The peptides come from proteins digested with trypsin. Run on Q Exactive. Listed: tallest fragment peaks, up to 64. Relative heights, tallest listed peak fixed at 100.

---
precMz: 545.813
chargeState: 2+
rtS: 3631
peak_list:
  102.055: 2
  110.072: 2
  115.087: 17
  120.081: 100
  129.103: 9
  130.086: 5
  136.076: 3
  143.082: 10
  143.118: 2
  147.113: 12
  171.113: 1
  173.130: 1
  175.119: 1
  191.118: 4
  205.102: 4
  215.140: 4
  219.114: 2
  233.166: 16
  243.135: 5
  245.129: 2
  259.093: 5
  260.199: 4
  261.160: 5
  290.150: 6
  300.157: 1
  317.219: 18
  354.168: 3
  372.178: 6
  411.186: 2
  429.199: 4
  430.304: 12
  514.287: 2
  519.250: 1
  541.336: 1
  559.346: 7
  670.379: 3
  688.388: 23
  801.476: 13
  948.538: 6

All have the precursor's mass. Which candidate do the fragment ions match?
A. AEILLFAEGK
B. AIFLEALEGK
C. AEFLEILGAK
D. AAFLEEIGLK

D, which is AAFLEEIGLK.

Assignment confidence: 99%
Peak assignments: immonium E = 102.055 | a2 = 115.087 | immonium F = 120.081 | y1-18 = 129.103 | y1-17 = 130.086 | b2 = 143.082 | internal-IG-28 = 143.118 | y1 = 147.113 | internal-IG = 171.113 | internal-AF-28 = 191.118 | internal-LE-28 = 215.140 | internal-AF = 219.114 | internal-FL-28 = 233.166 | internal-LE = 243.135 | internal-EE = 259.093 | y2 = 260.199 | internal-FL = 261.160 | b3 = 290.150 | internal-EIG = 300.157 | y3 = 317.219 | internal-LEE-18 = 354.168 | internal-LEE = 372.178 | internal-EEIG = 429.199 | y4 = 430.304 | internal-FLEE = 519.250 | y5-18 = 541.336 | y5 = 559.346 | y6-18 = 670.379 | y6 = 688.388 | y7 = 801.476 | y8 = 948.538